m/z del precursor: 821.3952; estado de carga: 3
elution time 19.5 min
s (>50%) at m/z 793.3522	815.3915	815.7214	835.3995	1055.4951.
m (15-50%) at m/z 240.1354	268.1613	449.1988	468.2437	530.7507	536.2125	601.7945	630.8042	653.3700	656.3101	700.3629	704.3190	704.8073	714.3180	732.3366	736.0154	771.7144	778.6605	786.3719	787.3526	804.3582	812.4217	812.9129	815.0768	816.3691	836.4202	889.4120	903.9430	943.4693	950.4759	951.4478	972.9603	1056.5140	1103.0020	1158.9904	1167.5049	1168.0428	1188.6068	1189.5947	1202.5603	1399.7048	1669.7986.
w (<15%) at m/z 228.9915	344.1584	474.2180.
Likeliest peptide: KESSSHHPGIAEFPSRGKSSSYS
How sure: probable, 90%
Mods: none
Chemical formula: C105H160N32O37
Calculated monoisotopic mass: 2461.1622 Da
Error: +0.6 ppm
Cleavages seen: 8 of 22
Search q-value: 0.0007
Observed mass: 2461.164 Da
Ions assigned:
240.1354	b2-H2O
268.1613	int(PGI)
468.2437	int(PGIAE)
474.2180	b9^2
530.7507	b10^2
601.7945	y11^2
630.8042	b12^2
656.3101	b6
704.3190	b13^2
787.3526	b15-H2O^2
793.3522	b7
815.3915	prec-H2O^3
815.7214	prec-NH3^3
835.3995	y16^2
903.9430	y17^2
1055.4951	y10
1056.5140	y10 isotope
1103.0020	y21^2
1158.9904	y22-NH3^2
1167.5049	y22^2
1202.5603	y11
1669.7986	y16

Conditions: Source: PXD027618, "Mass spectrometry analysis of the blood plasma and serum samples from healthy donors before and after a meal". organism=Homo sapiens. Sample conditions: material: blood serum; clinical group: healthy; extract: endogenous peptides (below 10 kDa ultrafiltrate, C18 desalted). Take into account that no protease digestion was applied to these peptides. For these measurements the instrument was Q Exactive HF.